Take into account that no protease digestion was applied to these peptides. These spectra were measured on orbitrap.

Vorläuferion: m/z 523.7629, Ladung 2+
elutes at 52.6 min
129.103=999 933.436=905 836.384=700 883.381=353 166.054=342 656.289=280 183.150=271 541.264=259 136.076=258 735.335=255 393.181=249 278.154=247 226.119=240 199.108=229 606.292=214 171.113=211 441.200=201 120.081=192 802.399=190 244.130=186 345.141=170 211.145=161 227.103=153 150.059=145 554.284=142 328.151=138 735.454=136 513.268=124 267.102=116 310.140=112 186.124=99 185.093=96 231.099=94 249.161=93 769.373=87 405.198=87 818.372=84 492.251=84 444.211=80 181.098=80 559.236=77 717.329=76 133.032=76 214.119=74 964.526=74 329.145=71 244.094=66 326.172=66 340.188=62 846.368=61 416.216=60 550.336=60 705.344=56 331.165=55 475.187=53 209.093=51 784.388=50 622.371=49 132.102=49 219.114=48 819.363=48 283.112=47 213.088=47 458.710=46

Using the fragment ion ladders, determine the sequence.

The precursor at m/z 523.7629 with charge 2+ has a neutral mass of 1045.511 Da.

y series, reading in from the C-terminus, initial value water plus a proton (19.018):
y1 150.059: +131.041 = M
y2 278.154: +128.095 = K
y3 393.181: +115.027 = D
y4 492.251: +99.070 = V
y5 606.292: +114.041 = N
y6 735.335: +129.043 = E
y7 836.384: +101.049 = T
y8 933.436: +97.052 = P
Last y ion to whole peptide (MH+): 113.08 = L/I

Beginning at a proton (1.007), read the b ions from the N-terminus:
b2 211.145: +210.138 = possibly L/I + P
b? 769.373: +558.228 = a stretch of undetermined residues
Final b -> MH+ less water: 259.13 = possibly K + M

Match: LPTENVDKM, calculated mass 1045.511 Da. The steps do not tell L from I, so the letters chosen there are not shown by the ladders.

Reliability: very high
Fragment assignments:
y1 150.059
y2 278.154
y3 393.181
y4 492.251
y5 606.292
y6 735.335
y7 836.384
y8 933.436
b2 211.145
b7 769.373
y6-H2O 717.329
y7-H2O 818.372
y7-NH3 819.363
y8-NH3^2 458.710
a2 183.150
internal PTE-H2O 310.140
internal PTE 328.151
internal NVD 329.145
internal TEN 345.141
internal TENV 444.211
internal PTENV 541.264
internal PTENVD 656.289